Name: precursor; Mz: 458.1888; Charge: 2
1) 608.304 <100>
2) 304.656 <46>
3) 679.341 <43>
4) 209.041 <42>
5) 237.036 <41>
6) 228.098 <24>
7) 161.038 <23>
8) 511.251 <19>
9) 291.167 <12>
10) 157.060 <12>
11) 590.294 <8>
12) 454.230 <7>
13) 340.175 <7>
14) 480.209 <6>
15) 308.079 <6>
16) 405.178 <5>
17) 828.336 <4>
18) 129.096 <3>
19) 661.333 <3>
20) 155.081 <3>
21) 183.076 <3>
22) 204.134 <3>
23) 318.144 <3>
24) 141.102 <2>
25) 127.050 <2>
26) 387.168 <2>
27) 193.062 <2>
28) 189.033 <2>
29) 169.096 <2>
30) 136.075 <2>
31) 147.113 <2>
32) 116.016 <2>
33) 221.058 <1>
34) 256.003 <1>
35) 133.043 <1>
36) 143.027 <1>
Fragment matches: 608.304 is y6 | 304.656 is y6++ | 679.341 is y7 | 209.041 is a2 | 237.036 is b2 | 511.251 is y5 | 291.167 is y3 | 590.294 is y6-H2O | 454.230 is y4 | 340.175 is y7++ | 405.178 is int(PGYS) | 828.336 is y8 | 661.333 is y7-H2O | 155.081 is int(PG) | 204.134 is y2 | 318.144 is int(PGY) | 141.102 is int(AP-CO) | 169.096 is int(AP) | 136.075 is imm Y | 147.113 is y1
Suggested sequence: SC[Methylthio]APGYSGK
Assignment confidence: near certain, 99%
Close rivals: n/a
Mods: methylthio (MMTS) blocking on C2
Formula: C37H58N10O13S2
Monoisotopic mass: 914.3626 Da
Error: +0.5 ppm
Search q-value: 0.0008
Source protein: Protein delta homolog 1 (DLK1, P80370)
Position in protein: 114-122
Observed mass: 914.363 Da
Peptide ends: one end was not made by the enzyme

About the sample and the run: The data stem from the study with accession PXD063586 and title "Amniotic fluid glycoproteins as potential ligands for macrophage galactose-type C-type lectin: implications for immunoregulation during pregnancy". Organism: Homo sapiens. The sample: material: amniotic fluid. The peptides result from digestion with trypsin. The measurements were made on Orbitrap Exploris 480.